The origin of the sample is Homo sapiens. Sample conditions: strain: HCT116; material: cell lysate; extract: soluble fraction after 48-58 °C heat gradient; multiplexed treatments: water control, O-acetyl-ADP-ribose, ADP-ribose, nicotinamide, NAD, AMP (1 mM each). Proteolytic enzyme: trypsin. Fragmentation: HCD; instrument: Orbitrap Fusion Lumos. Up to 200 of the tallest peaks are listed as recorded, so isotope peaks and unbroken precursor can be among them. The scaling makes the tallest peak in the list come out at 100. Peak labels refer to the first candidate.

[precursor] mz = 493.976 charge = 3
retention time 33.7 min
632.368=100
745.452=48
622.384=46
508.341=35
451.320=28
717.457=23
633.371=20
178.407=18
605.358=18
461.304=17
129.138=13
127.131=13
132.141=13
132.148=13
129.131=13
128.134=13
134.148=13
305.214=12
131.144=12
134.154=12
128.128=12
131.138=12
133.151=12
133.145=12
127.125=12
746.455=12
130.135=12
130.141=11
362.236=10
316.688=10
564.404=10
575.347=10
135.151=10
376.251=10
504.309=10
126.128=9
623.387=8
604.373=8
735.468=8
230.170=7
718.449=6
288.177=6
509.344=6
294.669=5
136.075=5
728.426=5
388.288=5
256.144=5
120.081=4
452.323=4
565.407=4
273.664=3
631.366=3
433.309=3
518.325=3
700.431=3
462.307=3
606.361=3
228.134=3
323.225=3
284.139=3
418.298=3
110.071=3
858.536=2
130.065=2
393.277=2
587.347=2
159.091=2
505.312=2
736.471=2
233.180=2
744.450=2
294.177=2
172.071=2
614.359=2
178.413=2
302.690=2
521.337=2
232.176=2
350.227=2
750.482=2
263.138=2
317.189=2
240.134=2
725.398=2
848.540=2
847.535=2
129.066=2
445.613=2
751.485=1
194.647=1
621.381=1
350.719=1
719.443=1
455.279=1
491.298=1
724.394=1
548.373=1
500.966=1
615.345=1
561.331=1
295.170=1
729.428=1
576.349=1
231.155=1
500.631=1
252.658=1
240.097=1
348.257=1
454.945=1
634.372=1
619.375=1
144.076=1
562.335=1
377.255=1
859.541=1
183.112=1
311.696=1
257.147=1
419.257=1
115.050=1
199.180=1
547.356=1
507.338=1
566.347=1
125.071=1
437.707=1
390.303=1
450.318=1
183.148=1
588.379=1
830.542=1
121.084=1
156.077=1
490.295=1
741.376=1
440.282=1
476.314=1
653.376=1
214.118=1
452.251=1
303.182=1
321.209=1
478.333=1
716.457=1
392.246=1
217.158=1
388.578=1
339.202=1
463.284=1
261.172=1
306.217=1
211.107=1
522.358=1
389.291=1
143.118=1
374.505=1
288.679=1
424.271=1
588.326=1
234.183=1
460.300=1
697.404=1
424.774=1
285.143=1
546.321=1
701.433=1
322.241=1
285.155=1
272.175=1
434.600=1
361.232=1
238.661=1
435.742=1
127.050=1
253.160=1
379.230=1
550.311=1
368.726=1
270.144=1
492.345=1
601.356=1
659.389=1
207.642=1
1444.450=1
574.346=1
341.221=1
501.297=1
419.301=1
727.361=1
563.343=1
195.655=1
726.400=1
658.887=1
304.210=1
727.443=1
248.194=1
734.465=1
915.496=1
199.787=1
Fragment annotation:
| m/z | ion |
|---|---|
| 126.13 | reporter ion |
| 127.13 | reporter ion |
| 127.13 | reporter ion |
| 128.13 | reporter ion |
| 128.13 | reporter ion |
| 129.13 | reporter ion |
| 129.14 | reporter ion |
| 130.14 | reporter ion |
| 130.14 | reporter ion |
| 131.14 | reporter ion |
| 131.14 | reporter ion |
| 132.14 | reporter ion |
| 132.15 | reporter ion |
| 133.15 | reporter ion |
| 133.15 | reporter ion |
| 134.15 | reporter ion |
| 134.15 | reporter ion |
| 135.15 | reporter ion |
| 144.08 | int NG-CO |
| 172.07 | int NG |
| 214.12 | int VN |
| 228.13 | int IN |
| 285.16 | int NGL |
| 303.18 | y3-NH3^2+ |
| 305.21 | tag ion |
| 306.22 | tag ion iso1 |
| 311.70 | y3^2+ |
| 341.22 | int LIN |
| 362.24 | b1 |
| 433.31 | a2 |
| 451.32 | y1 |
| 452.32 | y1 iso1 |
| 461.30 | b2 |
| 462.31 | b2 iso1 |
| 508.34 | y2 |
| 509.34 | y2 iso1 |
| 547.36 | a3 |
| 575.35 | b3 |
| 576.35 | b3 iso1 |
| 604.37 | y3-H2O |
| 605.36 | y3-NH3 |
| 606.36 | y3-NH3 iso1 |
| 614.36 | b4-H2O |
| 615.35 | b4-NH3 |
| 622.38 | y3 |
| 623.39 | y3 iso1 |
| 632.37 | b4 |
| 633.37 | b4 iso1 |
| 634.37 | b4 iso2 |
| 717.46 | y4-H2O |
| 727.44 | b5-H2O |
| 728.43 | b5-NH3 |
| 729.43 | b5-NH3 iso1 |
| 735.47 | y4 |
| 736.47 | y4 iso1 |
| 745.45 | b5 |
| 746.46 | b5 iso1 |
| 830.54 | a6 |
| 858.54 | b6 |
| 859.54 | b6 iso1 |
Top candidate: [+304.2071]-GVNGLINGK[+304.2071]
Assignment confidence: near certain, 99%
Chemical formula: C53[13C]14H116N14[15N]4O18 | Bond coverage: 8 of 8 | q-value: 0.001 | Protein: Palladin (PALLD, Q8WX93) | Species: Homo sapiens | Precursor neutral mass: 1478.906 Da | Residues whose order the peaks leave open: none